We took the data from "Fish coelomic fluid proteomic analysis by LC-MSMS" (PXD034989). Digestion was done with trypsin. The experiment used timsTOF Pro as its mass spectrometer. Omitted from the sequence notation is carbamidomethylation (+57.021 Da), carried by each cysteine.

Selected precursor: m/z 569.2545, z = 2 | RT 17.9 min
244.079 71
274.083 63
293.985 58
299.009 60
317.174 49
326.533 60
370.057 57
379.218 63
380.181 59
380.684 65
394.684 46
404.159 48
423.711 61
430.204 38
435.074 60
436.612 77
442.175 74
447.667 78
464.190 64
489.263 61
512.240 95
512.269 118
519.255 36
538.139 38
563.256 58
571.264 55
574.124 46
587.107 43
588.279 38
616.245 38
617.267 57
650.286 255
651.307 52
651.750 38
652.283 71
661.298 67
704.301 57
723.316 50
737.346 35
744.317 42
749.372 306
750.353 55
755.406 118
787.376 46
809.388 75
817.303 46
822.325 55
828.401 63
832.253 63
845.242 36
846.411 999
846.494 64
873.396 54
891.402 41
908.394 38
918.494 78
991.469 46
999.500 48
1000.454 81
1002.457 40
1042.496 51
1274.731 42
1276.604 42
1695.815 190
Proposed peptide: M[Oxidation]GSPVSVECR
ID confidence: confident
Other possibilities: n/a
PTMs: oxidation on M1
Formula: C44H76N14O17S2
Precursor error: -0.9 ppm
Intensity explained: 38%
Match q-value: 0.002
Precursor neutral mass: 1136.494 Da
Residues the ladder does not order: M1-S3, E8-R10
Ions assigned: 274.083: b3-H2O | 423.711: y7++ | 464.190: y3 | 512.269: internal-PVSVE | 563.256: y4 | 650.286: y5 | 749.372: y6 | 828.401: y7-H2O | 846.411: y7